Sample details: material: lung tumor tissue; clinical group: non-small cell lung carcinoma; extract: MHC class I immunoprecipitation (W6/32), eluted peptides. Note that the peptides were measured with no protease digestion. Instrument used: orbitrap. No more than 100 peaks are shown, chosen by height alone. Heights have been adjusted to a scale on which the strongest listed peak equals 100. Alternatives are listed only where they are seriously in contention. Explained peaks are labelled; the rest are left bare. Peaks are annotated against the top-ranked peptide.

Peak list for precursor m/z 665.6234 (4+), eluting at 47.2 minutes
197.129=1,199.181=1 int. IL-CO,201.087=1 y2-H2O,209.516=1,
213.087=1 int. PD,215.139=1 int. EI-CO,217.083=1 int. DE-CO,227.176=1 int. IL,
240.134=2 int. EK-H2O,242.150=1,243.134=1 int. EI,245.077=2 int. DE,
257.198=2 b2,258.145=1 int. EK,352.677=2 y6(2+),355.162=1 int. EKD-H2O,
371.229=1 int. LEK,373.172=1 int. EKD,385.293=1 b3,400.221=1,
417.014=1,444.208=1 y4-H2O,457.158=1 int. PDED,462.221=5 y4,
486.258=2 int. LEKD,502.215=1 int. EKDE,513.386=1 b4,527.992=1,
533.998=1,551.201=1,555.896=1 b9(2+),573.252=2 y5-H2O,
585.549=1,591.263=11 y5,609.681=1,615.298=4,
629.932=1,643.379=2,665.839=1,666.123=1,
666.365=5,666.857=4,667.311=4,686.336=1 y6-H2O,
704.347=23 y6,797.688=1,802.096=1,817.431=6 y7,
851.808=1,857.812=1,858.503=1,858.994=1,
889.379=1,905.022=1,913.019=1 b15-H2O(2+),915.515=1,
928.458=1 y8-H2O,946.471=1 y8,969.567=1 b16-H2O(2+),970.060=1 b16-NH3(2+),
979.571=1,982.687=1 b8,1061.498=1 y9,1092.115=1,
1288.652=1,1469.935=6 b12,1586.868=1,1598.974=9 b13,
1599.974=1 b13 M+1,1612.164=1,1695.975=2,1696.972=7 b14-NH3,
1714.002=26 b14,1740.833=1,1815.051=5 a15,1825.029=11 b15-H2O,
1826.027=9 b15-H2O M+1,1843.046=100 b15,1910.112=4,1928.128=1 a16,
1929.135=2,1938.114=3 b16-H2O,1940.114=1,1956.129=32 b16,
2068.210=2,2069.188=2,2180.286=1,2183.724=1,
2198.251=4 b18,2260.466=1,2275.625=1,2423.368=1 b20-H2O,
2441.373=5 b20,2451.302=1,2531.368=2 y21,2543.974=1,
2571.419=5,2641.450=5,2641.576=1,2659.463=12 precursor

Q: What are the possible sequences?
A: KKKKKKNVKFPDEDEILEKDEA
ID confidence: 99%